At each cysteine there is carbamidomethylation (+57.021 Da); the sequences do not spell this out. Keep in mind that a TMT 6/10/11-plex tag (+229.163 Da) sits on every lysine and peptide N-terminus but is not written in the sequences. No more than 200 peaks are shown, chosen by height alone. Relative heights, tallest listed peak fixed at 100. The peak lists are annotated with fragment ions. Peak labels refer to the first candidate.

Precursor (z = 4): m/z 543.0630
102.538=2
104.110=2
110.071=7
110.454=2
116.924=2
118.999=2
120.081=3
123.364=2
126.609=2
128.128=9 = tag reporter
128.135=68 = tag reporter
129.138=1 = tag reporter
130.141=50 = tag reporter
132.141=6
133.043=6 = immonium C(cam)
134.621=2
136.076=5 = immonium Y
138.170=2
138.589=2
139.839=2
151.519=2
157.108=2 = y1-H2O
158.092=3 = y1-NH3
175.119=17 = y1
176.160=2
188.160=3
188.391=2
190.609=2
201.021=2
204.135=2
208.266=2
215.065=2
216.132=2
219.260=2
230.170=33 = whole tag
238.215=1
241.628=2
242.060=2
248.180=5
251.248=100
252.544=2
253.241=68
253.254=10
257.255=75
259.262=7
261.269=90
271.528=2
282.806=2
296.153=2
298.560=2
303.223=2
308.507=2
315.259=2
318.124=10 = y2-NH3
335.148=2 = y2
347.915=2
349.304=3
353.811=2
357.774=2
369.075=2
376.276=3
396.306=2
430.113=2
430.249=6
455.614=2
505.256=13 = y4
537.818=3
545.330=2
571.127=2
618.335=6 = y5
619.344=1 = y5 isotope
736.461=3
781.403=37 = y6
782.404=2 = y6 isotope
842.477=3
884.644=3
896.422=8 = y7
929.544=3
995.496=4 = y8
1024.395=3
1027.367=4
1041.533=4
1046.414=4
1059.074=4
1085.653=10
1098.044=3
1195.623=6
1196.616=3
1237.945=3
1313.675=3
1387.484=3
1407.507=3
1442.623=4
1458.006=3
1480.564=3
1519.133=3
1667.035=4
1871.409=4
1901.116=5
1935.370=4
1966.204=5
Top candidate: KDDKVDYLGLCR
Confidence: secure, 99%
Also possible: none
Modified residues: only the fixed ones | Monoisotopic mass: 2168.2232 Da | Precursor mass error: -0.1 ppm | Matched intensity: 33% | Taxon: Mytilus galloprovincialis

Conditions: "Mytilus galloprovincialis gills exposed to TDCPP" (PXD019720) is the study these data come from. The analysed material came from Mytilus galloprovincialis. The sample: run type: fraction series; material: gills; mixed conditions: control, solvent control (acetone) and TDCPP 10 µg/L at 7 and 28 days; extract: high pH reversed-phase peptide fraction; fraction: fraction 6. Digestion: trypsin. The measurements were made on LTQ Orbitrap Elite.